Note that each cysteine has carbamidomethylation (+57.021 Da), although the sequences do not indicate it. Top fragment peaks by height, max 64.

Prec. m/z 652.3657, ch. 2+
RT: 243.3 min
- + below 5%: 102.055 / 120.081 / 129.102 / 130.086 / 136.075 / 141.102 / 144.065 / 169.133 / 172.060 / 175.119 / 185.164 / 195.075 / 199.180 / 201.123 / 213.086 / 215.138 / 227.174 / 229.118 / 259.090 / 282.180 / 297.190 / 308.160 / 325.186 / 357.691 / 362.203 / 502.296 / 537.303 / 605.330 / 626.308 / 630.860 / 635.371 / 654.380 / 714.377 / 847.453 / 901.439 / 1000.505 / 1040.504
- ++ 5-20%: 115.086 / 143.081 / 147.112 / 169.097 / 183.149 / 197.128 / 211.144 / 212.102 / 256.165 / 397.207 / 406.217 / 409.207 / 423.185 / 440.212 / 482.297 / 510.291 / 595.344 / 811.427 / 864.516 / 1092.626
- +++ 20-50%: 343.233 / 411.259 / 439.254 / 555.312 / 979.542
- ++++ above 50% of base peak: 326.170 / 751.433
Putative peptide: (+43.01)-APLDIPVPDPVK
ID confidence: very strong
Alternative assignments: none
Modified residues: carbamylation on the N-terminus
Formula: C60H98N14O18
Matched intensity: 72%
Cleavages seen: 9 of 11
Source protein: Proteasome activator complex subunit 1 (PSME1, Q06323)
Protein's organism: Homo sapiens
Neutral mass: 1302.717 Da
Annotated peaks: {"y1-H2O": 129.102, "y1-NH3": 130.086, "y1": 147.112, "PV-CO internal": 169.133, "PL-CO internal": 183.149, "PV internal": 197.128, "LD-CO internal": 201.123, "PL internal": 211.144, "b2": 212.102, "PD internal": 213.086, "LD internal": 229.118, "a3": 297.190, "b3": 325.186, "PLD internal": 326.170, "y3": 343.233, "PVPD internal": 409.207, "PLDI internal": 439.254, "b4": 440.212, "y5-H2O": 537.303, "y5": 555.312, "y11²⁺": 595.344, "PVPDPV internal": 605.330, "PLDIPV internal": 635.371, "y6": 654.380, "y7": 751.433, "y8": 864.516, "y9": 979.542, "y10": 1092.626}

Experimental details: Species of origin: Homo sapiens. Sample details: material: primary fallopian tube epithelial cells. The protease used was trypsin. The fragments were produced by HCD.